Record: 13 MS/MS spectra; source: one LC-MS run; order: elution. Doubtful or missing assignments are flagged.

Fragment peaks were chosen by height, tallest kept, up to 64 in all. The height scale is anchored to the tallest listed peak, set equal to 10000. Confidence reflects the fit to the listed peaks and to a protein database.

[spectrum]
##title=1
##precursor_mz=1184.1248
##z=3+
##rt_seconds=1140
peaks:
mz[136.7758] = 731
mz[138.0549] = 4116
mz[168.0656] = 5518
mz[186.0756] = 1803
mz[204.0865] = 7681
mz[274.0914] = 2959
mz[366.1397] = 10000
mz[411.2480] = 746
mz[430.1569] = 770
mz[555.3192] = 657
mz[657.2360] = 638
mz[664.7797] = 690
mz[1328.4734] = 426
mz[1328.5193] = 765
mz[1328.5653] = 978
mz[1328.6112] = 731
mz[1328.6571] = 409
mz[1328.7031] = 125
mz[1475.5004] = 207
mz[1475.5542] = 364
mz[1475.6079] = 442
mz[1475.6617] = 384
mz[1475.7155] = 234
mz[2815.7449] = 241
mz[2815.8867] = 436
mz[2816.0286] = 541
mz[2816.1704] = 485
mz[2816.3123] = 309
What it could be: unassigned

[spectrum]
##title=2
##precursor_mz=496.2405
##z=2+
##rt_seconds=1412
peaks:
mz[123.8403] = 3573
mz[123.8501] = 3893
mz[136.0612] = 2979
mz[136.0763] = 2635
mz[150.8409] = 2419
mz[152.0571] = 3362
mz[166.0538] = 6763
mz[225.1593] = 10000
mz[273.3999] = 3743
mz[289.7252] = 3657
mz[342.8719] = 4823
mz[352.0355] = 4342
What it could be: no reliable match

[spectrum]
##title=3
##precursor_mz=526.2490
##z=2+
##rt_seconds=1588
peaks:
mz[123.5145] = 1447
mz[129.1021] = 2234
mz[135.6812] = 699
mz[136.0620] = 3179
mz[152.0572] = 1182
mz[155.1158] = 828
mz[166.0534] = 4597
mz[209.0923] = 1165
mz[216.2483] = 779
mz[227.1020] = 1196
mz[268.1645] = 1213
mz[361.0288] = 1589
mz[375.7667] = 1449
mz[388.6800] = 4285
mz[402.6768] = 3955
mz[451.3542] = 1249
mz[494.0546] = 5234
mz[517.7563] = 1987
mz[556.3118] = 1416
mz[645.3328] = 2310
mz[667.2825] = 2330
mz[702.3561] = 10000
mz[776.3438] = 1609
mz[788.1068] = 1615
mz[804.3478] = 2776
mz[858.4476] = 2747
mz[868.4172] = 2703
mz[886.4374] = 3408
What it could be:
1. RPVYEGPSM[Oxidation]	75%
Fragment matches: y1 166.0534 | b5 645.3328 | b6 702.3561 | a8 858.4476 | b8-H2O 868.4172 | b8 886.4374

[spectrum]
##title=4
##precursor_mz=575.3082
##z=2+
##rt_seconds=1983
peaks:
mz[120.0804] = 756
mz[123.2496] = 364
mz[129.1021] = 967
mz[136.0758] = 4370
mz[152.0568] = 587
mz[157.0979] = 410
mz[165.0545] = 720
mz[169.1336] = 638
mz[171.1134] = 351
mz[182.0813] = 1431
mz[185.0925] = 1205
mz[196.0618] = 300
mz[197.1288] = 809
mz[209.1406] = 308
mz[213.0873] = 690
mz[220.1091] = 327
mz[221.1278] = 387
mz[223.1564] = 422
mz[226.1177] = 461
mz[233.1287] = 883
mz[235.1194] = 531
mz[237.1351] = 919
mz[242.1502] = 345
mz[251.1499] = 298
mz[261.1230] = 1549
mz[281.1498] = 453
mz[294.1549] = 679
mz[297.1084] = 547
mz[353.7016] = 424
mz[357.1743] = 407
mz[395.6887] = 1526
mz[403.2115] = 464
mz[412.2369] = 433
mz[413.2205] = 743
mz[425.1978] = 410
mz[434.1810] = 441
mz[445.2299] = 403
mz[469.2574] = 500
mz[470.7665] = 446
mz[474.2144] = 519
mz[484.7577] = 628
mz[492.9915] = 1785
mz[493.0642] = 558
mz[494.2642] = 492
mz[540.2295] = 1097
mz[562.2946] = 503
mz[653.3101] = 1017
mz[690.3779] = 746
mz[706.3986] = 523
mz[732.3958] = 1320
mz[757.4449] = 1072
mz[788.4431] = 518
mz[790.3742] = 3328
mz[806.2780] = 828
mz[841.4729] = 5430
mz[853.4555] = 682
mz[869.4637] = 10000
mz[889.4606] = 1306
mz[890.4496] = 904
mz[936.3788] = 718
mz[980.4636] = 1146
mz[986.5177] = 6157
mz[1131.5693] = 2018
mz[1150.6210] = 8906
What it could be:
1. YPTRITHVY	80%
Fragment matches: imm(Y) 136.0758 | y1 182.0813 | a2 233.1287 | b2 261.1230 | y2 281.1498 | int. PTRITH 706.3986 | y6 788.4431 | a7 841.4729 | b7 869.4637

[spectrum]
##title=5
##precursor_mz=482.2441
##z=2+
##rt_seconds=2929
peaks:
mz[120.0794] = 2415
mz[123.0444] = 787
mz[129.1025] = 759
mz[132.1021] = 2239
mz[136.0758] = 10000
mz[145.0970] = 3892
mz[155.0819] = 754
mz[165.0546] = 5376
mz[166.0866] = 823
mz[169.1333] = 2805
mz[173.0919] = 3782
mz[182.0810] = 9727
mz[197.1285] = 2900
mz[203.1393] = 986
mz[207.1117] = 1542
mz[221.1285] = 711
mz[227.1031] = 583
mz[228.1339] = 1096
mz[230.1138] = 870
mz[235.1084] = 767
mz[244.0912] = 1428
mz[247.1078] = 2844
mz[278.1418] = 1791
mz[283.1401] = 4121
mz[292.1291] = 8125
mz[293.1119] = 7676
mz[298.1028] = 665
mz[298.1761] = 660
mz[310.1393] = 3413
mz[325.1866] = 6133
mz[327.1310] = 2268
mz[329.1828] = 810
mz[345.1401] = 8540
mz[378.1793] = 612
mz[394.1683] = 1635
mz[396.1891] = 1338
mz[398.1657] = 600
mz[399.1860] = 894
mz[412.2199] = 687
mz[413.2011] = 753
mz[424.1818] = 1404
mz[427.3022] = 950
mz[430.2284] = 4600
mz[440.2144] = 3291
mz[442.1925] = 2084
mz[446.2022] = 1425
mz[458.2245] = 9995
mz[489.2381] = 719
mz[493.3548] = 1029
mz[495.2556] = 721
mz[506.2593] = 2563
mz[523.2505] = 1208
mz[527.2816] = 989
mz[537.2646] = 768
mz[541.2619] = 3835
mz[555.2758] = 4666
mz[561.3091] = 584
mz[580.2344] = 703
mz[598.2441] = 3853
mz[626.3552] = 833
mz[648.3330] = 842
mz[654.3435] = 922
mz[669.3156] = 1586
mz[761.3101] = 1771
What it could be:
1. TAGDIPVQY	98%
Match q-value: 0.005
Fragment matches: imm(Y) 136.0758 | a2 145.0970 | b2-H2O 155.0819 | int. PV-CO 169.1333 | b2 173.0919 | y1 182.0810 | int. PV 197.1285 | int. VQ 228.1339 | b3 230.1138 | int. AGD 244.0912 | y2-H2O 292.1291 | y2-NH3 293.1119 | y2 310.1393 | int. PVQ 325.1866 | b4-H2O 327.1310 | b4 345.1401 | a5 430.2284 | b5-H2O 440.2144 | b5 458.2245 | y4-NH3 489.2381 | y4 506.2593 | a6 527.2816 | b6-H2O 537.2646 | b6 555.2758 | b7 654.3435

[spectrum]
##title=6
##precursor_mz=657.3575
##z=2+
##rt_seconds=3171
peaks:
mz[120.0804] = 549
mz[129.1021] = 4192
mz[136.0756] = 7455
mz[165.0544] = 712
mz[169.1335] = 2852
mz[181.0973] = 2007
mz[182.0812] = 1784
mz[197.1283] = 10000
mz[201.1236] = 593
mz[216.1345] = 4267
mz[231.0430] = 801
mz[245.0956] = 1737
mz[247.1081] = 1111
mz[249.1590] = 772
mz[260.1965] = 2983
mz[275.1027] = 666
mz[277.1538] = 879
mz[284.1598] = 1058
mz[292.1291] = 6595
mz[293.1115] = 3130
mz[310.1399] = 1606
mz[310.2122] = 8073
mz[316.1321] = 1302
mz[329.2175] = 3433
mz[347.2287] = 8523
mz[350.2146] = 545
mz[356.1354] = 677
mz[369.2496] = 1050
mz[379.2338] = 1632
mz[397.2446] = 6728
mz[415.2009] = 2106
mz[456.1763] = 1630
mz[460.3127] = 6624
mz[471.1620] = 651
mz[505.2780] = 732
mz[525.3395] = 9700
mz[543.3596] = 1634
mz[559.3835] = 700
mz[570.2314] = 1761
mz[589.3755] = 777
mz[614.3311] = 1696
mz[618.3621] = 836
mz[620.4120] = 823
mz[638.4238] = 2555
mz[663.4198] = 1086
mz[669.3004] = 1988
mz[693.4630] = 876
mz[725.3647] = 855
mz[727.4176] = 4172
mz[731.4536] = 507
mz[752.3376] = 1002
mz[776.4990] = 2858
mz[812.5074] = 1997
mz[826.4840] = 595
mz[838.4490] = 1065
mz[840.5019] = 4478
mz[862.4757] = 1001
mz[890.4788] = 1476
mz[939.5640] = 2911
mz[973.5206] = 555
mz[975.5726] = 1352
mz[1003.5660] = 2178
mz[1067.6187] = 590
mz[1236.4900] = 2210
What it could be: none found
Part of the spectrum fits: M[Oxidation]PAVKAIIYQY (2+, m/z 656.85): y1 182.0812 | b2 245.0956 | y2 310.1399 | b3 316.1321 | b4 415.2009 | b6 614.3311 | b7 727.4176 | b8 840.5019 | b9 1003.5660

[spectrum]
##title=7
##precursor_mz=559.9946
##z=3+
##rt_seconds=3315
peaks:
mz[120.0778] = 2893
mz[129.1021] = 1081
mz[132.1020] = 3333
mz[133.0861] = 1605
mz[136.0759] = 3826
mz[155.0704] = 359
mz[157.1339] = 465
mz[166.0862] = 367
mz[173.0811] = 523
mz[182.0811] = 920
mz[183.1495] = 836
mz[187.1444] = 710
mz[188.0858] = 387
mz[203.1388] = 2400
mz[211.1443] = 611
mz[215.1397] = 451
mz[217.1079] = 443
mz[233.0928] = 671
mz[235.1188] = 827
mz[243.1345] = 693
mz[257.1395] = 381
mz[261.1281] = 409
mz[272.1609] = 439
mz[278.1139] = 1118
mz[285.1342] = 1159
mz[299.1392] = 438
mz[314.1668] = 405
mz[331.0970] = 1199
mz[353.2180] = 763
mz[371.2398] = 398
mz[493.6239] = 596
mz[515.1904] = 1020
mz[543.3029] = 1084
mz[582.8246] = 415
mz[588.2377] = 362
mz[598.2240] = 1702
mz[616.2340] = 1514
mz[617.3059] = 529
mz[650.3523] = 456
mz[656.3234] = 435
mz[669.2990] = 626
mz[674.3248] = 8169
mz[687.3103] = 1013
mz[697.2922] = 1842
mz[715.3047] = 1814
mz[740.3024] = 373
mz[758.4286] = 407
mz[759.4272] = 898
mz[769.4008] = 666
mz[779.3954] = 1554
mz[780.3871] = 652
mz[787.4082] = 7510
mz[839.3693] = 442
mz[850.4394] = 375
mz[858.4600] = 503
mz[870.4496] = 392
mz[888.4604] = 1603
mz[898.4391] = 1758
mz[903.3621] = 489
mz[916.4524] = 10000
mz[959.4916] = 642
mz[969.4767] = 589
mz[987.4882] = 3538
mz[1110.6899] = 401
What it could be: unassigned
Part of the spectrum fits: HPPDLGGLEAL (2+, m/z 559.80): y1 132.1020 | y2 203.1388 | b2 235.1188 | b6 617.3059 | b7 674.3248 | b8 787.4082 | b9 916.4524 | b10 987.4882

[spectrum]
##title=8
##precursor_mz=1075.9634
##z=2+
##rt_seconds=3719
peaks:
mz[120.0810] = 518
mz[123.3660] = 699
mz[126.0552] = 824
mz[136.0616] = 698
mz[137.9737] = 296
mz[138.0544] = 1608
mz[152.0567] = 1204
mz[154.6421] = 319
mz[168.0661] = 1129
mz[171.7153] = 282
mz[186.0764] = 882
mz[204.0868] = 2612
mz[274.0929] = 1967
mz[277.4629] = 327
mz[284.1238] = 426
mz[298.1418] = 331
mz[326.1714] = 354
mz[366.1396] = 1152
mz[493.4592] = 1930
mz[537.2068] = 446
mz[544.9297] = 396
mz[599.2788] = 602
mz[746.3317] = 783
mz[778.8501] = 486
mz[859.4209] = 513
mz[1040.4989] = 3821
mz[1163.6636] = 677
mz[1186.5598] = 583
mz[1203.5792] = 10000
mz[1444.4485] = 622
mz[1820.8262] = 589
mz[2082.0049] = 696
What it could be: not identified

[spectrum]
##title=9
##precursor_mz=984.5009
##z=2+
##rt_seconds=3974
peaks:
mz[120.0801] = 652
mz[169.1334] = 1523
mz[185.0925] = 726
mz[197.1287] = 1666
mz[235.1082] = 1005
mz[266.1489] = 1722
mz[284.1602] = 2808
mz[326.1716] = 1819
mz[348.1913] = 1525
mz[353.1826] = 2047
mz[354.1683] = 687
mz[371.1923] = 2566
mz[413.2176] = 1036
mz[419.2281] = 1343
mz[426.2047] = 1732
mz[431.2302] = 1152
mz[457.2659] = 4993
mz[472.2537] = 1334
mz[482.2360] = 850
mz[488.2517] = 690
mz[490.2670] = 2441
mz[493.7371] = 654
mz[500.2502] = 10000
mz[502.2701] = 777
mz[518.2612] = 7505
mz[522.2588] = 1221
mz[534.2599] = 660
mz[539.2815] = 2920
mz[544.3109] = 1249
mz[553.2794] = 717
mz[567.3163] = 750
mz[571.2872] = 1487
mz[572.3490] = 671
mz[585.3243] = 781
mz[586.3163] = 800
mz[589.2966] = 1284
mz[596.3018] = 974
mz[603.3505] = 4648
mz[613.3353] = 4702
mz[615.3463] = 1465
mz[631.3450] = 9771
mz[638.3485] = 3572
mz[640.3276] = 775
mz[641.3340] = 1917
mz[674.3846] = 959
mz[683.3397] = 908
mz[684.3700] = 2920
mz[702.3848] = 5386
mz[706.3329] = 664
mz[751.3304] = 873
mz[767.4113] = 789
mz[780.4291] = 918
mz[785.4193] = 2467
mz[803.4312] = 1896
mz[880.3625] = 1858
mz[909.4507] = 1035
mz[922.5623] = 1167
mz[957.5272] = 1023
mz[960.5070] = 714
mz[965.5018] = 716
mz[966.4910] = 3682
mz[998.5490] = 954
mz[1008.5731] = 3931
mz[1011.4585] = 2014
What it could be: unidentified
Part of the spectrum fits: SPVSFIATY (1+, m/z 984.51): b2 185.0925 | b3 284.1602 | y3 354.1683 | b4 371.1923 | b5 518.2612 | b6 631.3450 | b7 702.3848 | b8 803.4312

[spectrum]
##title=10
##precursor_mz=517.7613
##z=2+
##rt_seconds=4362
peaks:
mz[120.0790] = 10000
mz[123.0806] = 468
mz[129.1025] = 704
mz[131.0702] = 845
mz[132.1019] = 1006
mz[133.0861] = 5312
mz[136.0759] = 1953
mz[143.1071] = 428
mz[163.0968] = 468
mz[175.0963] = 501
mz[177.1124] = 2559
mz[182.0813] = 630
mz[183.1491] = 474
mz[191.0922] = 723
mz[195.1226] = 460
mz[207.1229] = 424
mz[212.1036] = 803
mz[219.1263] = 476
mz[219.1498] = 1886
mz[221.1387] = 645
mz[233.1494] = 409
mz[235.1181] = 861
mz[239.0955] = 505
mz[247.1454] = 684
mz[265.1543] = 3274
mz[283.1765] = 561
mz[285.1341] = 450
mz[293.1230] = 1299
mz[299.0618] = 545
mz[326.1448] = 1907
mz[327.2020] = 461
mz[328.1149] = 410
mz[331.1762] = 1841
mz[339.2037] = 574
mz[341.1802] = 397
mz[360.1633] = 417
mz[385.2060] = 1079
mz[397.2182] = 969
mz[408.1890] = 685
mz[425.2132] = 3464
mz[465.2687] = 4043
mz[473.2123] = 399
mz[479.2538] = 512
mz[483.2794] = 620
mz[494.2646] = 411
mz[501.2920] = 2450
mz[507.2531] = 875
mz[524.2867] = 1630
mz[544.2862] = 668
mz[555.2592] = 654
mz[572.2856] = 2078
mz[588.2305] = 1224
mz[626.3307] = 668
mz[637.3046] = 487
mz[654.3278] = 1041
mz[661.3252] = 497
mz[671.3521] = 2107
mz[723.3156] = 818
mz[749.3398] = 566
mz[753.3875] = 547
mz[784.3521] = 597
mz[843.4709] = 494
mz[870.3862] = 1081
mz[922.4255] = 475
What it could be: unassigned

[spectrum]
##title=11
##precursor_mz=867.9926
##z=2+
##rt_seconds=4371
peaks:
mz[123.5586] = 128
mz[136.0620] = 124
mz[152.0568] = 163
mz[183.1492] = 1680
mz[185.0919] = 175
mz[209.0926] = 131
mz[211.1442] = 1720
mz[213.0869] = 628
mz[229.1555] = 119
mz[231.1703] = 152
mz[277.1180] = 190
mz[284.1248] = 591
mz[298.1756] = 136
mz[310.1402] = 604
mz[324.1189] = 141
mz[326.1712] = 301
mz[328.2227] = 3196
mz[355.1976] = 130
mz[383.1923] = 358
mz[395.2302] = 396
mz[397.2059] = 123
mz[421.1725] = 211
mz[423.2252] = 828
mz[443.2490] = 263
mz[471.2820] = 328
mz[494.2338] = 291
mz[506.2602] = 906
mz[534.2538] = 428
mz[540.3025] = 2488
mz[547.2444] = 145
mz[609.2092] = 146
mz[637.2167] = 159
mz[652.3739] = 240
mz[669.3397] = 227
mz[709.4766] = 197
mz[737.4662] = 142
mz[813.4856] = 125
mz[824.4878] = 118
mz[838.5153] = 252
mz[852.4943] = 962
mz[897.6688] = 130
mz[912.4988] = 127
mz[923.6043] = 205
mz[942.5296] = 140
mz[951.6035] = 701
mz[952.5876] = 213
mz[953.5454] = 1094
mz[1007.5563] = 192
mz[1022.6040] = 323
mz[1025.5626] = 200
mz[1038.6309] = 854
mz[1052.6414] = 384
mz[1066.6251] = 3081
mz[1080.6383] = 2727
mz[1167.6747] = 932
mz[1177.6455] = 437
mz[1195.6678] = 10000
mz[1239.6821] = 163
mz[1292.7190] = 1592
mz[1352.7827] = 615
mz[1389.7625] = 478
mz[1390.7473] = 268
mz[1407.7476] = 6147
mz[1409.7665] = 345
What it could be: not identified

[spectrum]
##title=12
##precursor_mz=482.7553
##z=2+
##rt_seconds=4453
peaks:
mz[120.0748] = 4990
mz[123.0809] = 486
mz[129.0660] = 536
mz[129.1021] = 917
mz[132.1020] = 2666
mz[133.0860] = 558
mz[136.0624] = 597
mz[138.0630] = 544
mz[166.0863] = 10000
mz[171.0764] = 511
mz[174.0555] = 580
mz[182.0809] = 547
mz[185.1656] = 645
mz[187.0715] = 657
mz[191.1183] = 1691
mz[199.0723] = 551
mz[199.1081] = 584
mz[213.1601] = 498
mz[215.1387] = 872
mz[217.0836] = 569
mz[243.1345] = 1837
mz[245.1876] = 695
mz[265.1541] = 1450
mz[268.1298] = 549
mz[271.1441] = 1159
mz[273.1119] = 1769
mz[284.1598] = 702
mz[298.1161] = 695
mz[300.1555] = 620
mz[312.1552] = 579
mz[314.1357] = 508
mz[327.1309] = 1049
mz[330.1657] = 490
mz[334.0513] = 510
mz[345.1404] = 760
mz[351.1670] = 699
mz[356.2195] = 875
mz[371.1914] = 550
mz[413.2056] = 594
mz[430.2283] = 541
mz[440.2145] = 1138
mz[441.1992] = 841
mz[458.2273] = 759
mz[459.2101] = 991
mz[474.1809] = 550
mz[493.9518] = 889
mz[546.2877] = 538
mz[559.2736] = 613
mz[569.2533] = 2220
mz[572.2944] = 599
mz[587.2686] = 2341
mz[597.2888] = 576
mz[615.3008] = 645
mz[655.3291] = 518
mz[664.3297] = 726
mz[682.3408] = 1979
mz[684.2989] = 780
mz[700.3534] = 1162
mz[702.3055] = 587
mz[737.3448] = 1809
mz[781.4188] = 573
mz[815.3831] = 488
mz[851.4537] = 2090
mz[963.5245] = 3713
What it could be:
1. GASEIELVF	80%
2. EINTEIVF	15%
The evidence is split between these peptides.
Fragment matches for the first candidate: b2 129.0660 | y1 166.0863 | y2 265.1541 | int. SEI-H2O 312.1552 | b4-H2O 327.1309 | int. SEI 330.1657 | b4 345.1404 | int. IEL 356.2195 | a5 430.2283 | b5-H2O 440.2145 | b5 458.2273 | int. SEIE 459.2101 | a6 559.2736 | b6-H2O 569.2533 | b6 587.2686 | b7-H2O 682.3408 | b7 700.3534

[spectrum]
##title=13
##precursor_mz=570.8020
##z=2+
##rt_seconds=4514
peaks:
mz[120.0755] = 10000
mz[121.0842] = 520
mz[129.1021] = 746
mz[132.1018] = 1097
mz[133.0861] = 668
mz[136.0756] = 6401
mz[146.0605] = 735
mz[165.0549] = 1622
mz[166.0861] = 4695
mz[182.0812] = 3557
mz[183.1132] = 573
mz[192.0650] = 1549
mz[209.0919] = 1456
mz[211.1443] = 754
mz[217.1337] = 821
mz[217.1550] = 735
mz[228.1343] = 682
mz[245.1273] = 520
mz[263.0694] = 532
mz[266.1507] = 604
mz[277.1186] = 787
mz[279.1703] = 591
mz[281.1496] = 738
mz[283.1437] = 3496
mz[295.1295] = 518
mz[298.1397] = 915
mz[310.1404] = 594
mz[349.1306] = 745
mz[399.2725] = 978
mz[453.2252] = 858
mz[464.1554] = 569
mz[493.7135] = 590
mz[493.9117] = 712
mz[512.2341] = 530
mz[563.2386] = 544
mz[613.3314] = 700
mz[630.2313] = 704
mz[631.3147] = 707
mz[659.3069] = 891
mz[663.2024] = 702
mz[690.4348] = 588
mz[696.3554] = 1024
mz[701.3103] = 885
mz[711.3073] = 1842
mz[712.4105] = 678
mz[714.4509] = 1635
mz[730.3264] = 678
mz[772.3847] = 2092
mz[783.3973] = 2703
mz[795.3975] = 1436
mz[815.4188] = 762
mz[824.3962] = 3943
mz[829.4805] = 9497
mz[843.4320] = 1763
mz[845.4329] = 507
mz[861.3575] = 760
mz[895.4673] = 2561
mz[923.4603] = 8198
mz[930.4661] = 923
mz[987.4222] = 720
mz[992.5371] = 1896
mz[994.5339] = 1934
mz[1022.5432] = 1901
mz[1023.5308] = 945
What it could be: not identified

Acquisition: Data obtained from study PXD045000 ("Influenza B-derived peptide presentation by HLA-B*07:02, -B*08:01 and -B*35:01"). Organism of origin: Homo sapiens. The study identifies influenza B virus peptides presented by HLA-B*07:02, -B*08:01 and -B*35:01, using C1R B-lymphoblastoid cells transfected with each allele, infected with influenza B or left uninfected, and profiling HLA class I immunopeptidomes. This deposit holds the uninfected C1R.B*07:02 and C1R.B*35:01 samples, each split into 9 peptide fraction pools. Experimental condition: strain: C1R.B*35:01; material: B-lymphoblastoid cells; genotype: transfected with HLA-B*35:01; treatment: uninfected; extract: HLA class I peptides immunopurified with W6/32 antibody; fraction: pool 4. Note that the peptides were measured with no protease digestion. Instrument | Q Exactive.